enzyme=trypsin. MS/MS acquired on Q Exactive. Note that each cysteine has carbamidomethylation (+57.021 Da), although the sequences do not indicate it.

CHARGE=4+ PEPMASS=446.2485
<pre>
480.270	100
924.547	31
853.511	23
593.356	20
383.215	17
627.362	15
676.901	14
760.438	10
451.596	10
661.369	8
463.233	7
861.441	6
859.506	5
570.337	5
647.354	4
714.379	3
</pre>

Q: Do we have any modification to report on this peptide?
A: None to report.

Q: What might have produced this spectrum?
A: NTDVVNSKAFLLPHAR [near certain]

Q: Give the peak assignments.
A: {"383.215": "y3", "451.596": "y12 3+", "480.270": "y4", "570.337": "y10 2+", "593.356": "y5", "627.362": "y11 2+", "676.901": "y12 2+", "853.511": "y7", "924.547": "y8"}

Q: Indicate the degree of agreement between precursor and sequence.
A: Calculated m/z: 446.2469; error: +3.6 ppm.